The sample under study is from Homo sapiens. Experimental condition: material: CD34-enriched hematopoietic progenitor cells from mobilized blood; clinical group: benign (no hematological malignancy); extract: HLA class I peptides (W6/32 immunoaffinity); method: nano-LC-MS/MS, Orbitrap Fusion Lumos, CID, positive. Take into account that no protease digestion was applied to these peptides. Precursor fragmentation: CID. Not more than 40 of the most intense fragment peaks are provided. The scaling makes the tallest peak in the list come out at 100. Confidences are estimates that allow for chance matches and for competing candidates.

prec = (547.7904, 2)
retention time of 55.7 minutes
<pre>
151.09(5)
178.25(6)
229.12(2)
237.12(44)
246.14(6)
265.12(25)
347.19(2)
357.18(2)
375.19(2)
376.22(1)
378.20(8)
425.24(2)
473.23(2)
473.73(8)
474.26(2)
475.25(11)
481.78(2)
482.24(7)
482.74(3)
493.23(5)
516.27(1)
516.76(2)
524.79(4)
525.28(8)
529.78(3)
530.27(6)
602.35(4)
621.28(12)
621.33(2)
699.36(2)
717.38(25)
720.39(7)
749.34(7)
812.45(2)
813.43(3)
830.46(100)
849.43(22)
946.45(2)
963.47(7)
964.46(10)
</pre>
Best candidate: TYLDKVENI
Confidence in the match: secure, 99%
Mods: none; Elemental formula: C49H79N11O17; Monoisotopic mass: 1093.5655 Da; Matched intensity: 77%; Bond coverage: 7 of 8; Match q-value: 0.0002; Protein match: Antiviral innate immune response effector IFIT1 (IFIT1, P09914); Protein's organism: Homo sapiens; Observed mass: 1093.566 Da; Residues the ladder does not order: T1-Y2
Explained peaks: 229.12 is y2-NH3 | 237.12 is a2 | 246.14 is y2 | 265.12 is b2 | 357.18 is y3-H2O | 375.19 is y3 | 378.20 is b3 | 473.23 is b8-H2O^2 | 473.73 is b8-NH3^2 | 474.26 is y4 | 482.24 is b8^2 | 493.23 is b4 | 602.35 is y5 | 699.36 is y6-H2O | 717.38 is y6 | 720.39 is b6 | 812.45 is y7-H2O | 813.43 is y7-NH3 | 830.46 is y7 | 849.43 is b7 | 946.45 is b8-NH3 | 963.47 is b8